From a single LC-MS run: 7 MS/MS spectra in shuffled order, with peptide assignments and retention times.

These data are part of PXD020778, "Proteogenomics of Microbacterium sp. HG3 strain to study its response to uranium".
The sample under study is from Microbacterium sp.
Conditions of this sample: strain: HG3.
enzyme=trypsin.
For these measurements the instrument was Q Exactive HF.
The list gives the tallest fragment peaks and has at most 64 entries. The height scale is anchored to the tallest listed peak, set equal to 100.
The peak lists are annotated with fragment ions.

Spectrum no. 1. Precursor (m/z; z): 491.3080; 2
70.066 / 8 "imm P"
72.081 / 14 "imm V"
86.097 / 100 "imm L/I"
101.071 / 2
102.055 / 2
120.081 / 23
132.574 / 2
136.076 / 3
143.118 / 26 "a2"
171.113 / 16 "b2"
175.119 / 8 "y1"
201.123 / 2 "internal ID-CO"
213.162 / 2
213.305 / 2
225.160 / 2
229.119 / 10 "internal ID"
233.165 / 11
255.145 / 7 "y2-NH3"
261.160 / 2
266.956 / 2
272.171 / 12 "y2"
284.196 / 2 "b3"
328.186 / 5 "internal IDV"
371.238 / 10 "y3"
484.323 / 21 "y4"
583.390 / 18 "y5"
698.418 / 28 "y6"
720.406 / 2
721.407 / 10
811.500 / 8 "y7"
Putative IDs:
* GLIDVLVPR (99%)
RT (min): 85.3

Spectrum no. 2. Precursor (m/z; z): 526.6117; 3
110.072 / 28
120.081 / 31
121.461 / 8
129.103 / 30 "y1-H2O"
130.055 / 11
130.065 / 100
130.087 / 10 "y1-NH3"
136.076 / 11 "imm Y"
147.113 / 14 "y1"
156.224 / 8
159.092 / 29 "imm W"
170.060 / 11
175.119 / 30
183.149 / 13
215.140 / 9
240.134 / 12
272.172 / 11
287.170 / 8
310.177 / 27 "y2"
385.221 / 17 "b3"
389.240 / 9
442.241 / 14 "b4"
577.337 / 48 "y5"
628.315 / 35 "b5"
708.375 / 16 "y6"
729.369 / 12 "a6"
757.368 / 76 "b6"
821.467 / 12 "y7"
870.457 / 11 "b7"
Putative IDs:
* RLDGWELMGPLYK (99%)
RT (min): 81.2

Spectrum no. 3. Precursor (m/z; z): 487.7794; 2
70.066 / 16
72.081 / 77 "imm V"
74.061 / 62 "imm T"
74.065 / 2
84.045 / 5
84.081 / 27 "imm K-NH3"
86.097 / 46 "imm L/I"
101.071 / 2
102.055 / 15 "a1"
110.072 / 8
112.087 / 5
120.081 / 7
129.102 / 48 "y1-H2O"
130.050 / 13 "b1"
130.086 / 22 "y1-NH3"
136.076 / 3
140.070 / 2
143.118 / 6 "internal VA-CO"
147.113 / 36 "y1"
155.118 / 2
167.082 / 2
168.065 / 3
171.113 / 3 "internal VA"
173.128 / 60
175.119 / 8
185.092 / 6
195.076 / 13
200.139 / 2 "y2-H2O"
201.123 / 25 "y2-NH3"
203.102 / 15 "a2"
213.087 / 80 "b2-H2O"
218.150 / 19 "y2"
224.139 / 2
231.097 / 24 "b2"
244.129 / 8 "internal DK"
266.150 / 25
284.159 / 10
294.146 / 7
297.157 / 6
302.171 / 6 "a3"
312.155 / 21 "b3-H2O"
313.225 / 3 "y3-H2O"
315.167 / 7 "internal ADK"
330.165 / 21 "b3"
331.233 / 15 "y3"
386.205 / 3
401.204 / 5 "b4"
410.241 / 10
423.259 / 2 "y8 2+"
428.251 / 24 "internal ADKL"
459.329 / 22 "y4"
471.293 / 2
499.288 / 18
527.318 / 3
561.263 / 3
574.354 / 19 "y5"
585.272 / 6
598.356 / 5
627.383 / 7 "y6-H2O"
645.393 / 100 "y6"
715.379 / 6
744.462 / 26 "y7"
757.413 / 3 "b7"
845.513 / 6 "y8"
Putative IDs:
* (+42.01)-STVADKLAK (99%)
RT (min): 26.7

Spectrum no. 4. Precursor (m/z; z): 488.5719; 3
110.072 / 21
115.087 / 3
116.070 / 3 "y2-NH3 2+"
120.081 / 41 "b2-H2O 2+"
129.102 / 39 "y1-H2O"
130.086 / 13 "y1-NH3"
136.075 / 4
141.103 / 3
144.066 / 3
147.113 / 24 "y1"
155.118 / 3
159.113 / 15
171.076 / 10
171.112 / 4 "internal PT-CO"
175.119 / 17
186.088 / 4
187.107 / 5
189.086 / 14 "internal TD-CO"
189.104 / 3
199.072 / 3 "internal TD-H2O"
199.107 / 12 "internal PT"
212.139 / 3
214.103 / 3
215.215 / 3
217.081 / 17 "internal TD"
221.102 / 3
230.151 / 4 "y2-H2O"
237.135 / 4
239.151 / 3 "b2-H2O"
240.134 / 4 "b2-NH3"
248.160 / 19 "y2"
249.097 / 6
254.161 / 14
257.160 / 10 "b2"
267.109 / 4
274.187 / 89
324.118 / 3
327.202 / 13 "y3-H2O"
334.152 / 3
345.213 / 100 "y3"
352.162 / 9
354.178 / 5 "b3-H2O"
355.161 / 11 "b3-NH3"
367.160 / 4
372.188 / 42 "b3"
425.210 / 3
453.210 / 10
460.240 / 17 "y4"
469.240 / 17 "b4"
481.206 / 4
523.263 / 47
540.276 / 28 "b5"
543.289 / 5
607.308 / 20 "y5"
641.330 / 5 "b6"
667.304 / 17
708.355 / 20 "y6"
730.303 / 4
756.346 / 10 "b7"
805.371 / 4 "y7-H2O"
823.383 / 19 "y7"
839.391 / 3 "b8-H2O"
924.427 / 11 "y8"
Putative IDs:
* KQDPATDTFDPTK (99%)
RT (min): 19.8

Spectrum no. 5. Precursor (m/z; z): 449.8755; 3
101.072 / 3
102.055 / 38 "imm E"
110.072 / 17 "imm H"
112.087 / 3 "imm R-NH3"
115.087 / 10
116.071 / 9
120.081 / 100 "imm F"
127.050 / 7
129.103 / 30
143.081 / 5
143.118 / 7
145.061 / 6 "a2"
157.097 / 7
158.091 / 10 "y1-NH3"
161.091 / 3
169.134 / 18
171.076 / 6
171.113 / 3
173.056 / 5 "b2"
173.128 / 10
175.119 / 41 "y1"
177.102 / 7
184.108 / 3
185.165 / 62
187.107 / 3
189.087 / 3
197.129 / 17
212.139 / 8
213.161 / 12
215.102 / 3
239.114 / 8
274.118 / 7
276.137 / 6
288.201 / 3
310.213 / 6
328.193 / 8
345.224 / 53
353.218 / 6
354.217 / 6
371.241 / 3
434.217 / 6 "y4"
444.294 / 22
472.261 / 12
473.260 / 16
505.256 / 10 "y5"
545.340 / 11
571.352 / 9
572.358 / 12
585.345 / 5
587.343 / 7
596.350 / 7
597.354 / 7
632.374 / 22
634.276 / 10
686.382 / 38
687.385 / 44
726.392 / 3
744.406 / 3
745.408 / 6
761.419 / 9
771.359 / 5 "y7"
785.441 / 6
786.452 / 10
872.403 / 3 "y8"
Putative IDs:
* DGFGVTHEAAGMR (99%)
Likely also present: M(+15.99)KPVIESTVGIR (3+), giving b2 276.137, y2 288.201, y3 345.224, y4 444.294, b4 472.261, y5 545.340, b5 585.345, y6 632.374, y7 761.419
RT (min): 29.4

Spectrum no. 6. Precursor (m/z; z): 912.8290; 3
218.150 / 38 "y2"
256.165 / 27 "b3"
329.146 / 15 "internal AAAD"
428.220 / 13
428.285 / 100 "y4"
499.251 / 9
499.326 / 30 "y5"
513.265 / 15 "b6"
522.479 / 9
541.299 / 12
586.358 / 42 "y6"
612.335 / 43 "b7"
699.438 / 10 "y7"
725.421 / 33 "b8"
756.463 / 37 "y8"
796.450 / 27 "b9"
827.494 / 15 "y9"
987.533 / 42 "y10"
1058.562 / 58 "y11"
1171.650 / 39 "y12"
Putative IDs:
* LAAADAVIAAADGGIDAVIAC(+57.02)AGISAPIAK (99%)
RT (min): 135.2

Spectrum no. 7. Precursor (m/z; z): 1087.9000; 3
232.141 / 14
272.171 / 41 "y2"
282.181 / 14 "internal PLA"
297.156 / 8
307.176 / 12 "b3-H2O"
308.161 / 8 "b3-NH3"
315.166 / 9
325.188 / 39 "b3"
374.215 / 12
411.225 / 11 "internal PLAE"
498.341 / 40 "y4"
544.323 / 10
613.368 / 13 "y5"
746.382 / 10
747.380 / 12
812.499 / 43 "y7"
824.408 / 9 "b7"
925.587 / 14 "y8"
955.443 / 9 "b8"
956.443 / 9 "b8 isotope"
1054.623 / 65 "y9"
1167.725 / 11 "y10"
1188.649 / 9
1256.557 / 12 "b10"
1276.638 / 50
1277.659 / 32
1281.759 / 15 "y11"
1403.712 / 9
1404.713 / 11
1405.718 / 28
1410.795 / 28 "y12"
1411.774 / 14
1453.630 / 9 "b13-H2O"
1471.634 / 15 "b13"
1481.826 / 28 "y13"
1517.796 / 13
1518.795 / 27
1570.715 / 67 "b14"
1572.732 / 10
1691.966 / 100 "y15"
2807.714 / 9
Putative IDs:
* NPIFQSHMWDGSAVPLAENIEIAKDLLPR (99%)
Likely also present: NTVNDLLQSSEIISDAVAAGR (2+), giving y2 232.141, b3 315.166, y4 374.215, y6 544.323, y8 746.382, y14 1403.712
RT (min): 108.8